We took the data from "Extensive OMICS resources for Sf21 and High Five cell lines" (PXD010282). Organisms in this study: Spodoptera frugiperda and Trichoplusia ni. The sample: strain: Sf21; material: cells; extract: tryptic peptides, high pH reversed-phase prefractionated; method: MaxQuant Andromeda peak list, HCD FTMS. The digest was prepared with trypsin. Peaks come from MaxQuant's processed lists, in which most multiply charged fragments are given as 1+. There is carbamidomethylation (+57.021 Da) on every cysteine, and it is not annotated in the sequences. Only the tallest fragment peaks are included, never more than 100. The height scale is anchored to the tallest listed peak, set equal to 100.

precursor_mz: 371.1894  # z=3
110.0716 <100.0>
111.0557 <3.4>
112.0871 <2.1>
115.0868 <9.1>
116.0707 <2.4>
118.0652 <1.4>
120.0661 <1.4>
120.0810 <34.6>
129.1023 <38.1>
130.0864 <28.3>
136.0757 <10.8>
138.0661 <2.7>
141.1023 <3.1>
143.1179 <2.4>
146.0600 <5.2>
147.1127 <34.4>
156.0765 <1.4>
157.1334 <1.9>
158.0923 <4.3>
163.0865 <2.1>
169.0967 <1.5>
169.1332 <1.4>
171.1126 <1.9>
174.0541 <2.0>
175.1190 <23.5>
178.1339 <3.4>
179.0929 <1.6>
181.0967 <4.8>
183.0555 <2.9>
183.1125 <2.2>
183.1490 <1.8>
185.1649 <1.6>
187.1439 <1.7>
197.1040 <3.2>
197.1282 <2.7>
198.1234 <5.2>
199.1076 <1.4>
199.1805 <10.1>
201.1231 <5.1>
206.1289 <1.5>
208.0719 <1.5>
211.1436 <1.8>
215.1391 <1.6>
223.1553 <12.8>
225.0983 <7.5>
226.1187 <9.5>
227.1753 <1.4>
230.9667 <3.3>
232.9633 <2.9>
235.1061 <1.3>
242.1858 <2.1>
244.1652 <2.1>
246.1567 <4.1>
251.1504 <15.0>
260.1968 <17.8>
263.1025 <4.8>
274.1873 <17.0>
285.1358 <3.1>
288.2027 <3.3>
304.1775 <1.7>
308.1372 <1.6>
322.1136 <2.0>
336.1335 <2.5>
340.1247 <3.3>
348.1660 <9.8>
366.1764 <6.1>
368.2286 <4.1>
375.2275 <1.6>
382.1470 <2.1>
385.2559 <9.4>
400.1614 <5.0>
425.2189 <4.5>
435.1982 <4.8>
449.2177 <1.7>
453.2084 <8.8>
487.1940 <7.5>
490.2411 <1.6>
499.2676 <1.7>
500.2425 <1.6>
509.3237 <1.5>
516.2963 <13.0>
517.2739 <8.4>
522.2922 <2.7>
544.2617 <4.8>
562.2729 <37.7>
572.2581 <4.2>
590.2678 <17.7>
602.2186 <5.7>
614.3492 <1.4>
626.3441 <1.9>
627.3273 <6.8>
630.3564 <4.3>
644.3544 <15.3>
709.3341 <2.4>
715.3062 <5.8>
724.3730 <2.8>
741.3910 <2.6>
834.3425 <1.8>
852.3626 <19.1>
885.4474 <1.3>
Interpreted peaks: 147.1127 y1 +K, 260.1968 y2 +I, 375.2275 y3 +D, 522.2922 y4 +F, 251.1504 b2 +HL, 366.1764 b3 +D, 453.2084 b4 +S, 590.2678 b5 +H, 852.3626 b7 +FD, 129.1023 y1-H2O, 130.0864 y1-NH3, 242.1858 y2-H2O, 348.1660 b3-H2O, 435.1982 b4-H2O, 572.2581 b5-H2O, 223.1553 a2, 562.2729 a5, 197.1040 int. SH-CO, 225.0983 int. SH, 235.1061 int. FD-CO, 263.1025 int. FD, 285.1358 int. HF, 322.1136 int. DSH-H2O, 340.1247 int. DSH, 400.1614 int. HFD, 487.1940 int. DSHF, 110.0716 Imm-H, 120.0810 Imm-F
Peptide: HLDSHFDIK
ID confidence: high
Other contenders: none close
Elemental formula: C50H74N14O15 | Calculated mass: 1110.5458 Da | Mass error: +0.5 ppm | Share of listed intensity explained: 60% | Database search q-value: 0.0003